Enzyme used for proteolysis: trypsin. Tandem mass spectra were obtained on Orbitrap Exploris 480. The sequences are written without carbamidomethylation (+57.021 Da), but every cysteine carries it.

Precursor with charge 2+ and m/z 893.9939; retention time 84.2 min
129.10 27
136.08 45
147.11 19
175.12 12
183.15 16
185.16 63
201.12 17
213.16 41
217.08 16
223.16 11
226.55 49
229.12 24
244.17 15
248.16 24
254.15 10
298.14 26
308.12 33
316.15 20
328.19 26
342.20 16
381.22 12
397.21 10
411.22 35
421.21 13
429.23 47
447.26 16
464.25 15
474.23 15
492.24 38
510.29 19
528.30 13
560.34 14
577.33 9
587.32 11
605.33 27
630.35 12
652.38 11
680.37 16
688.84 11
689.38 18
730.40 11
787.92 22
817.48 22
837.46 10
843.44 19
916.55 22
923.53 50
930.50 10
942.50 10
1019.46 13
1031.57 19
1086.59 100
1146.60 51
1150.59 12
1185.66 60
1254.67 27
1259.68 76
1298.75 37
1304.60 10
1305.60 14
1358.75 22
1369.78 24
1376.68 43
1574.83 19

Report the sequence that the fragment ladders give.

Precursor m/z 893.9939, charge 2+, neutral mass 1785.973 Da.

The y series is read from the C-terminus and starts from water plus a proton (19.018):
y1 147.11: +128.09 = K
y2 248.16: +101.05 = T
y? 560.34: +312.18 = a gap that this step does not resolve
y? 689.38: +129.04 = E
y? 817.48: +128.10 = K
y? 916.55: +99.07 = V
y? 1031.57: +115.02 = D
y? 1146.60: +115.03 = D
y? 1259.68: +113.08 = L/I
y? 1358.75: +99.07 = V
y? 1574.83: +216.08 = a gap (could be D + T, or E + S, in either order)
What is left from the last y ion to MH+: 212.15 = a gap (could be L/I + V, in either order)

b series, N-terminal residue first, counted from a proton (1.007):
b2 213.16: +212.15 = a gap (could be L/I + V, in either order)
b3 328.19: +115.03 = D
b4 429.23: +101.04 = T
b5 528.30: +99.07 = V

Sequence with mass gaps: [gap 212.15]DTVLDDVKE[gap 312.18]TK. I and L are not distinguished.

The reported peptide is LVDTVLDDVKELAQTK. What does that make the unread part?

The gap of 212.15 is LV, calculated 212.152.
The gap of 312.18 is LAQ, calculated 312.180.
Total: 1785.972 Da calculated, 1785.973 Da from the precursor.

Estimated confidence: very strong
Labelled peaks: 129.10 = y1-H2O; 147.11 = y1; 185.16 = a2; 201.12 = internal-TV; 213.16 = b2; 217.08 = internal-DT; 229.12 = internal-LD; 248.16 = y2; 298.14 = internal-VDT-H2O; 316.15 = internal-VDT; 328.19 = b3; 411.22 = b4-H2O; 429.23 = b4; 510.29 = b5-H2O; 528.30 = b5; 560.34 = y5; 630.35 = y11(2+); 689.38 = y6; 730.40 = y13(2+); 787.92 = y14(2+); 817.48 = y7; 837.46 = y15(2+); 916.55 = y8; 1031.57 = y9; 1146.60 = y10; 1259.68 = y11; 1358.75 = y12; 1574.83 = y14